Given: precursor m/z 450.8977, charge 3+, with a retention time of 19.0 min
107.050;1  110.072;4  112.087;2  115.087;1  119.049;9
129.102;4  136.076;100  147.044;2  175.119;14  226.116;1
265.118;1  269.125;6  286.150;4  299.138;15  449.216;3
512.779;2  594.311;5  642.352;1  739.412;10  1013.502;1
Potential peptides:
1) YYERPPQIER (almost certain)
Chemical formula: C61H91N17O18
Calculated mass: 1349.6728 Da
Matched intensity: 85%
Cleavages seen: 5 of 9
Precursor neutral mass: 1349.671 Da
Peaks accounted for: {"112.087": "immonium R-NH3", "136.076": "immonium Y", "175.119": "y1", "226.116": "int PQ", "286.150": "y2-H2O", "299.138": "a2", "449.216": "int YER", "512.779": "y8++", "594.311": "y9++", "642.352": "y5", "739.412": "y6"}

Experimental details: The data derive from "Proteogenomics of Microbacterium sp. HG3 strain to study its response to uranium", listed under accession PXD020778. The sample was prepared from Microbacterium sp. Experimental condition: strain: HG3. The digestion used trypsin. MS/MS acquired on Q Exactive HF.